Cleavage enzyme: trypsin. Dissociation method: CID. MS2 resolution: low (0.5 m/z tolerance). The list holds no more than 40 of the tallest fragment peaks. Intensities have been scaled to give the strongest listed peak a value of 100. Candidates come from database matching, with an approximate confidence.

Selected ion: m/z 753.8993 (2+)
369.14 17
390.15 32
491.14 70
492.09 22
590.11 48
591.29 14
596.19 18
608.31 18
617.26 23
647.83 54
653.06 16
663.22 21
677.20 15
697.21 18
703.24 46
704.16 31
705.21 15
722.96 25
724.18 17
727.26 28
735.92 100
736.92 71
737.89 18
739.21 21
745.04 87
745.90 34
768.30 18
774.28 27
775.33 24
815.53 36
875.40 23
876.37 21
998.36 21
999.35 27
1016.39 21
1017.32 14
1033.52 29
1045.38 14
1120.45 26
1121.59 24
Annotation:
390.15,y4
491.14,y5 +T
590.11,y6 +V
703.24,y7 +L
774.28,y8 +A
875.40,y9 +T
1033.52,y11 +GT
1120.45,y12 +S
617.26,y13++ +L
1016.39,b10
369.14,b3-H2O
998.36,b10-H2O
745.04,parent-H2O++
492.09,y5 13C
591.29,y6 13C
1017.32,b10 13C
Leading candidate: WSLSGTTALVTGGTR
Probability: 99%
Mods: none
Formula: C65H107N19O22
Monoisotopic mass: 1505.7838 Da
Mass error: +0.2 ppm
Share of listed intensity explained: 43%
Bond coverage: 9 of 14
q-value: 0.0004